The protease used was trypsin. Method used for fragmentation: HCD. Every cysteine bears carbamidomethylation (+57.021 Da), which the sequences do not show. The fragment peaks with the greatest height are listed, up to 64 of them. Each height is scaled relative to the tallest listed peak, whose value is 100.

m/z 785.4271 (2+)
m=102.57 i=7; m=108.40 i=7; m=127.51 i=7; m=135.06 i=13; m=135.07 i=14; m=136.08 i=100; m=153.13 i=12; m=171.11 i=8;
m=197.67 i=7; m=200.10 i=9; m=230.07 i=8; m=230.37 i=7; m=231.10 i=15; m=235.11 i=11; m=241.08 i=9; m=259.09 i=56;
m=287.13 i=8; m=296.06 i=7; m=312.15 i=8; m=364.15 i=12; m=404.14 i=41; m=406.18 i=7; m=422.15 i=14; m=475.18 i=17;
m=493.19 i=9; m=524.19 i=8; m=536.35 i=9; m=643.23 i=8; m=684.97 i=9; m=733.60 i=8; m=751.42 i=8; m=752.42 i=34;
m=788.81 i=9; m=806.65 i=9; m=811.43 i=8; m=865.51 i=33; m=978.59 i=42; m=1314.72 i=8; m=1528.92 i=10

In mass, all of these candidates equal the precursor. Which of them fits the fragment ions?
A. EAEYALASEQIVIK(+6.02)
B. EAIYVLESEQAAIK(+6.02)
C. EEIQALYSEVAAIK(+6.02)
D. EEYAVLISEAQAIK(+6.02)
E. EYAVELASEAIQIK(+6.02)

Pick D, EEYAVLISEAQAIK(+6.02). Matched ions (b and y): 2 for A, 3 for B, 2 for C, 8 for D and 4 for E.

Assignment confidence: very high, 99%
Peaks accounted for: y1 153.13, y5 536.35, y7 752.42, y8 865.51, y9 978.59, b2 259.09, b3 422.15, b4 493.19, b2-18 241.08, b3-18 404.14, b4-18 475.18, a2 231.10, int(AV) 171.11, int(AQ) 200.10, int(YA) 235.11, int(EYA) 364.15, Imm-Y 136.08